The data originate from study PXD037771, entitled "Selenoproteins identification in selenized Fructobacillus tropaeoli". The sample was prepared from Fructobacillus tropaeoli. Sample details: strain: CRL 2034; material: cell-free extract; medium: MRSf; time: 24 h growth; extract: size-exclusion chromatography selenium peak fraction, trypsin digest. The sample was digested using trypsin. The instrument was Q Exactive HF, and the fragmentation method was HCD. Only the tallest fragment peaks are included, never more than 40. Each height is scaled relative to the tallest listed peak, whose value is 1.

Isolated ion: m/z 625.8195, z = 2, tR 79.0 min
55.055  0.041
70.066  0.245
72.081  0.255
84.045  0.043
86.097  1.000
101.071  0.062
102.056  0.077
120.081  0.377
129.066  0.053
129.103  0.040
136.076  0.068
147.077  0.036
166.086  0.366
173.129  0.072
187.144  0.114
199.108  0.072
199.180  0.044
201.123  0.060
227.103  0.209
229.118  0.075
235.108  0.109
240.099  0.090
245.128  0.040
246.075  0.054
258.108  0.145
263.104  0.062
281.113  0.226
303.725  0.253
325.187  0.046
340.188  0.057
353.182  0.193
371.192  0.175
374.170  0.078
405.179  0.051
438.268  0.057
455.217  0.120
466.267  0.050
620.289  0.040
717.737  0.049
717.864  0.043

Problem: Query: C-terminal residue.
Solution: Phenylalanine [F].

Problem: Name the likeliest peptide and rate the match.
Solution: EQLIFPEIDF
Conf.: almost certain, 99%

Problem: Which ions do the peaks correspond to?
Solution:
- 86.097: L/I immonium
- 120.081: F immonium
- 166.086: y1
- 70.066: P immonium
- 281.113: y2
- 227.103: internal PE
- 353.182: b3-H2O
- 371.192: b3
- 258.108: b2
- 455.217: internal PEID
- 240.099: b2-H2O
- 374.170: internal FPE
- 102.056: a1
- 229.118: internal ID
- 199.108: internal PE-CO
- 263.104: y2-H2O
- 101.071: Q immonium
- 201.123: internal ID-CO
- 340.188: internal PEI
- 466.267: b4-H2O
- 84.045: E-H2O immonium
- 245.128: internal FP
- 620.289: y5

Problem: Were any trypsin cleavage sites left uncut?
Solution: None present.